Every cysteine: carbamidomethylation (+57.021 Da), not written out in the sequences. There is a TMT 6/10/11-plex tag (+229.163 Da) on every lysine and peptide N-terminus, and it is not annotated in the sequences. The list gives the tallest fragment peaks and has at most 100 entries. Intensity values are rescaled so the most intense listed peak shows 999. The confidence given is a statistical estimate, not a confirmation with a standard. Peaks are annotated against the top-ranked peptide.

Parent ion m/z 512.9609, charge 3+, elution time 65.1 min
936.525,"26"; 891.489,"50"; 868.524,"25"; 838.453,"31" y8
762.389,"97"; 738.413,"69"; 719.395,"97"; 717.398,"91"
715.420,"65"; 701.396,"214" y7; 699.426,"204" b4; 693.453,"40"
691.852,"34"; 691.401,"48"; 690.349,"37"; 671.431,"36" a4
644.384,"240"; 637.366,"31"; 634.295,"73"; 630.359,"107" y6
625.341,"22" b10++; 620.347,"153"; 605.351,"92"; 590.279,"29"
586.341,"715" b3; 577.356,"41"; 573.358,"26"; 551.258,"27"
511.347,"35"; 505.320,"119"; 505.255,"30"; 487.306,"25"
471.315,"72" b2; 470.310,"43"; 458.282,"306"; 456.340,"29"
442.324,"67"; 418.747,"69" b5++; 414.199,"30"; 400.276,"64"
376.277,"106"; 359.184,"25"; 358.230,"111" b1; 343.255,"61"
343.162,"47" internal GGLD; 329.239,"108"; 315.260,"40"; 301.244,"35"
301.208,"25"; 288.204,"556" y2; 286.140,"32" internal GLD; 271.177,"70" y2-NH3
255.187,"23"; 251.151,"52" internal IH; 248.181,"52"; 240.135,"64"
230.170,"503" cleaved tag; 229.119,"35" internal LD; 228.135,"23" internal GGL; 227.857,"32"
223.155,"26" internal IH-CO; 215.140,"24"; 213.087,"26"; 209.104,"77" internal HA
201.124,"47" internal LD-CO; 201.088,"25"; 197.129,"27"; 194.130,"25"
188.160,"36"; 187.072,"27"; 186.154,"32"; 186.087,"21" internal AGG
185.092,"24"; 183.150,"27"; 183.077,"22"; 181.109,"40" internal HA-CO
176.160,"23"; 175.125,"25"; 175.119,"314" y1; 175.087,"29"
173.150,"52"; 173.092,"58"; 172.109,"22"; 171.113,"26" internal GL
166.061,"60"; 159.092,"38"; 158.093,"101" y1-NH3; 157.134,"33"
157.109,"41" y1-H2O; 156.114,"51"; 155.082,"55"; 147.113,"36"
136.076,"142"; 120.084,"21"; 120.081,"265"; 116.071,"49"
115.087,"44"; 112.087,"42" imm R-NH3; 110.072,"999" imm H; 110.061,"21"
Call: QLDIHAGGLDLR
Est. probability: 0.99
Next best: none
Molecular formula: C64[13C]4H114N19[15N]O20; Monoisotopic mass: 1535.8623 Da; Mass error: -0.9 ppm; Matched intensity: 53%; Cleavages seen: 8 of 11; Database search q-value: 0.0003; Species: Drosophila melanogaster; Residues whose order the peaks leave open: G7-D10

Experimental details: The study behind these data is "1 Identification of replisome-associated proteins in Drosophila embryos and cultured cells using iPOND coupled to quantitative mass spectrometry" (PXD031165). Organism(s): Drosophila melanogaster. Recorded for this sample: extract: iPOND streptavidin pull-down of EdU-labelled nascent chromatin; multiplexed conditions: EdU pulse and thymidine chase replicates. The protein sample was treated with trypsin for digestion. The method of fragmentation was HCD.